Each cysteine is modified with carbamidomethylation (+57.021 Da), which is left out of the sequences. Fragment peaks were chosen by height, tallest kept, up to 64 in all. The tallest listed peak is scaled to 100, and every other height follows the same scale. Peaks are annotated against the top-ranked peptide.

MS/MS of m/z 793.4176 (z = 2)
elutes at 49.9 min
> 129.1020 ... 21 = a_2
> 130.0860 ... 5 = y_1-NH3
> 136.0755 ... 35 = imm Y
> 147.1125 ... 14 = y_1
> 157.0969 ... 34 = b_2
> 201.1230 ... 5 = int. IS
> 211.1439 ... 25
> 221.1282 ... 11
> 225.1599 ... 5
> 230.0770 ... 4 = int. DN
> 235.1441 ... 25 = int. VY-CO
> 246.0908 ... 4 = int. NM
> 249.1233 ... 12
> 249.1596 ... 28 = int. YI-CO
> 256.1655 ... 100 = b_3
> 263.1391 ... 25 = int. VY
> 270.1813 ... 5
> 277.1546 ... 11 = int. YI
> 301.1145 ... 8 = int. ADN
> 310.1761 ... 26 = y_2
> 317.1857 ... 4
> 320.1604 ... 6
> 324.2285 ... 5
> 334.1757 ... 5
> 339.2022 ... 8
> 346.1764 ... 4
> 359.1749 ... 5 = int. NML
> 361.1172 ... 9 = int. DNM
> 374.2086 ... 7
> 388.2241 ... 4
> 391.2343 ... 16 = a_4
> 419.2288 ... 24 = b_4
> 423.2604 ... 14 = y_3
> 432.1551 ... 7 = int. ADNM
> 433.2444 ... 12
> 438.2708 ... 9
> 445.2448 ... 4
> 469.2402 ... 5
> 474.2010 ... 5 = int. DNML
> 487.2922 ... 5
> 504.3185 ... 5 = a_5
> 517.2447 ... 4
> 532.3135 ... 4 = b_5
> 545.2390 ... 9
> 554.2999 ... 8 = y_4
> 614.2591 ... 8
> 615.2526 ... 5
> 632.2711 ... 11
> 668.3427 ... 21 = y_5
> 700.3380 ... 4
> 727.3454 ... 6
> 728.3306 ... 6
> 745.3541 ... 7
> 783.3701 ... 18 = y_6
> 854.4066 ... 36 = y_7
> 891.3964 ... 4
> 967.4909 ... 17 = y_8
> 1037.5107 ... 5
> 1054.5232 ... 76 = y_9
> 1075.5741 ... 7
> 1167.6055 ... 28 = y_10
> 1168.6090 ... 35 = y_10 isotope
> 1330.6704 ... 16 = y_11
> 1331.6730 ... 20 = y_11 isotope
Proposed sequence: GVVYISLADNMLYK (almost certain, 99%)
Modifications: none
Molecular formula: C73H116N16O21S
Calculated monoisotopic mass: 1584.8222 Da
Explained intensity: 77%
Cleavages seen: 12 of 13
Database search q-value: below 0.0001
Observed mass: 1584.821 Da
Order not fixed by the main ion series: G1-V2

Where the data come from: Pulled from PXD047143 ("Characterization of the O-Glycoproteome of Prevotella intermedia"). The sample material stems from Prevotella intermedia ATCC 25611 = DSM 20706. The sample: strain: ATCC 25611. The protease here was trypsin. Instrument = Orbitrap Fusion Lumos.